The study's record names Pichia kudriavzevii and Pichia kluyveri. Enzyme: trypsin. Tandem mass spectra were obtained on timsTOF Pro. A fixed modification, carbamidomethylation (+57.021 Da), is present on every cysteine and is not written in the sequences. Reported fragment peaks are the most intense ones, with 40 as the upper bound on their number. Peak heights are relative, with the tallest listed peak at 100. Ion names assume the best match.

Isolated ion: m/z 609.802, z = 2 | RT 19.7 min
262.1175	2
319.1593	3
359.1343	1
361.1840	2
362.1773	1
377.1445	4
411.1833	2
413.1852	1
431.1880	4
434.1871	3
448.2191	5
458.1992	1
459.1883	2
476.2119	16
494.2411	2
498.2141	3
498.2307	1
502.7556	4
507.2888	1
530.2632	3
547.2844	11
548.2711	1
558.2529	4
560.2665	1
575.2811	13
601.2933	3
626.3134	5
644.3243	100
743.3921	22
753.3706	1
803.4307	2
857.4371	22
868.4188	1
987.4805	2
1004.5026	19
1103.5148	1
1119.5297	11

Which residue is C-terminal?
Lysine (K).

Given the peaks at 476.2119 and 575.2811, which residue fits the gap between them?
Gap: 99.0692 | Match: valine (V) | Residue mass: 99.0684

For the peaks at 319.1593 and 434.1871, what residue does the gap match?
The separation is 115.0278, consistent with aspartate (D) at residue mass 115.0269.

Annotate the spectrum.
y3 319.16
y4 434.19
y6 644.32
y7 743.39
y8 857.44
y9 1004.50
y9++ 502.76
y10 1119.53
y10++ 560.27
b4 476.21
b5 575.28
y6-H2O 626.31
y9-NH3 987.48
y9-NH3++ 494.24
b4-H2O 458.20
b4-NH3 459.19
b5-NH3 558.25
a4 448.22
a5 547.28
p-NH3++ 601.29
FN internal 262.12
FNV internal 361.18
DFN internal 377.14

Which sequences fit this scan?
VDFNVPLDGDK
How sure: near certain, 99%
Other possibilities: -

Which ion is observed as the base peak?
Peak m/z 644.3243 -> y6: the last 6 residues (PLDGDK), charge 1+.

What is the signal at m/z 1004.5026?
The m/z 1004.5026 peak is y9, meaning the last 9 residues (FNVPLDGDK), charge 1+.